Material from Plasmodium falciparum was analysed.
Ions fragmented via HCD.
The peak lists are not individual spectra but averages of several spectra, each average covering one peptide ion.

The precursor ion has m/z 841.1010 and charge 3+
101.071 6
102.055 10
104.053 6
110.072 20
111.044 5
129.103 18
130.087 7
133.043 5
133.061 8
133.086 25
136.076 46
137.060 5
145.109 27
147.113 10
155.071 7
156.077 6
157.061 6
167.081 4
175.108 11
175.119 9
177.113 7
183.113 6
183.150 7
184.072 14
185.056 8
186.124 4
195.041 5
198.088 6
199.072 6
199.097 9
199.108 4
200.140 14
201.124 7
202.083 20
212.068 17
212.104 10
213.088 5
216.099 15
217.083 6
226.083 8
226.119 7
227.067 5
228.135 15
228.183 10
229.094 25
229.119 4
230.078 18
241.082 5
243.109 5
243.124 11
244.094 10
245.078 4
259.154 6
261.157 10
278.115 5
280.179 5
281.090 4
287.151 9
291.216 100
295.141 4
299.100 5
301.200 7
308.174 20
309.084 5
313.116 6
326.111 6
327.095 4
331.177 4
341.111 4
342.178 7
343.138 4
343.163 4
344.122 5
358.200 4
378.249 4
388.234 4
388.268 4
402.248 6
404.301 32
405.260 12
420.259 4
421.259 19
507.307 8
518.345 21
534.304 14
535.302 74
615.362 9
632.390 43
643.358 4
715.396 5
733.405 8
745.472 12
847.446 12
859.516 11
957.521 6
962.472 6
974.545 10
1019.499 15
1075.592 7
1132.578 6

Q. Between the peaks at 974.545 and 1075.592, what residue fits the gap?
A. The gap amounts to 101.047; the matching residue is threonine (T) at residue mass 101.048.

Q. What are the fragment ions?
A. imm Y at 136.076, whole tag at 145.109, a1 at 280.179, y1 at 291.216, b1 at 308.174, int. NIN at 342.178, int. DNI at 343.163, y2 at 404.301, b2 at 421.259, a3 at 507.307, y3 at 518.345, b3 at 535.302, y4-NH3 at 615.362, y4 at 632.390, b5-H2O at 715.396, b5 at 733.405, y5 at 745.472, b6 at 847.446, y6 at 859.516, y7-NH3 at 957.521, y7 at 974.545, y8 at 1075.592

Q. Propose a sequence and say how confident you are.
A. [+144.1021]-YINPTNNGINSNTDNINNIK[+144.1021]
Est. probability: 99%

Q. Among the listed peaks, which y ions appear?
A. y1, y2, y3, y4, y5, y6, y7 and y8.

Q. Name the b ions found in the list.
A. b1, b2, b3, b5 and b6.

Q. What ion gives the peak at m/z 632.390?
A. m/z 632.390 = y4; the last 4 residues (NNIK), charge 1+.